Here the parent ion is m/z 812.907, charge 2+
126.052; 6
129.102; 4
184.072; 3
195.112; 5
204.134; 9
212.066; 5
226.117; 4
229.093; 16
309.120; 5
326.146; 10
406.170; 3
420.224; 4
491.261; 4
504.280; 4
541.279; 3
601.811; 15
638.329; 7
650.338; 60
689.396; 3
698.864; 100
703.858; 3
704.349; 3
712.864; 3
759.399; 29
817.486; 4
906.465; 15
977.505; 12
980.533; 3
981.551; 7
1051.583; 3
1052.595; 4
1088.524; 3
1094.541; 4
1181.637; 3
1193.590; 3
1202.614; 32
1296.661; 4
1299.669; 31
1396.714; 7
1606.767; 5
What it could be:
1. NNPPPQAFPSAGGSVGK, 0.99
Elemental formula: C71H109N21O23
Cleavages seen: 8 of 16
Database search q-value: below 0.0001
Protein match: Thioredoxin domain-containing protein (SMACR_01288, A0A8S9A085)
Taxon: Sordaria macrospora
Measured neutral mass: 1623.799 Da
Peak annotations:
204.134: y2
504.280: y6
759.399: y9
906.465: y10
977.505: y11
1202.614: y13
601.811: y13^2
1299.669: y14
650.338: y14^2
1396.714: y15
698.864: y15^2
229.093: b2
326.146: b3
129.102: y1-H2O
212.066: b2-NH3
309.120: b3-NH3
406.170: b4-NH3
195.112: internal PP
226.117: internal PQ
420.224: internal PPPQ
491.261: internal PPPQA
541.279: internal PPQAF
638.329: internal PPPQAF

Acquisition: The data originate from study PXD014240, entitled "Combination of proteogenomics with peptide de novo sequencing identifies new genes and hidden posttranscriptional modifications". Sample organism: Sordaria macrospora. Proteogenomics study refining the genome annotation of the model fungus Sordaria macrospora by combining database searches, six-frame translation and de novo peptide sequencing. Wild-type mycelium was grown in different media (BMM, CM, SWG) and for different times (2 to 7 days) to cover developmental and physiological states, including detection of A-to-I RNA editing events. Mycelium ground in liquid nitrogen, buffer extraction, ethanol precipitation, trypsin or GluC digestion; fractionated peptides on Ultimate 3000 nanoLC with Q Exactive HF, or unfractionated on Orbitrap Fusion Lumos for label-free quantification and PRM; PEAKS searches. Sample details: strain: R19027 (wild type); genotype: wild type; genome: PRJNA391581; material: mycelium; time: 7 days; medium: BMM liquid medium; method: trypsin digestion, pH 8. Proteolytic enzyme: trypsin.